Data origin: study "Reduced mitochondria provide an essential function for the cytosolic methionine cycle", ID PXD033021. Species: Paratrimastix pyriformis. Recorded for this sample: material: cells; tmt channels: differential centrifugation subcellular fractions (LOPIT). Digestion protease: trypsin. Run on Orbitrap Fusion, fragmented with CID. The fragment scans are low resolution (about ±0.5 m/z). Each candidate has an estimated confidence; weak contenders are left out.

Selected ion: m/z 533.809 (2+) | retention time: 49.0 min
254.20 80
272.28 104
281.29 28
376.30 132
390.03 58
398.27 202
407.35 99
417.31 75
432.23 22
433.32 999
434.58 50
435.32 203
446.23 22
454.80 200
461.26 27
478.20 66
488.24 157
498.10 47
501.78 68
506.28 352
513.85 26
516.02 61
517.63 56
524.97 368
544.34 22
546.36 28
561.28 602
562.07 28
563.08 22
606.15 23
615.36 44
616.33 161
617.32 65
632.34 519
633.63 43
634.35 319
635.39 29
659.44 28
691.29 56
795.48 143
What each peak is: [(433.32, "y2"), (561.28, "y3"), (632.34, "y4"), (524.97, "precursor-H2O++"), (506.28, "b5"), (634.35, "b6"), (435.32, "b4"), (398.27, "y5++"), (454.80, "y6++"), (616.33, "b6-H2O"), (488.24, "b5-H2O"), (795.48, "y5"), (376.30, "y1"), (272.28, "b3"), (407.35, "a4"), (254.20, "b3-H2O"), (417.31, "b4-H2O"), (691.29, "b7"), (615.36, "y4-NH3"), (635.39, "b6 M+1"), (544.34, "y3-NH3")]
Candidate sequences:
1) ASLYAQGK(tmt), probability 99%
Calculated mass: 1065.6021 Da | Matched intensity: 86% | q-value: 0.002 | Source protein: Ribosomal protein L36A (PAPYR_417, A0ABQ8UYG6) | Protein positions: 152-159 | Residues the ladder does not order: A1-S2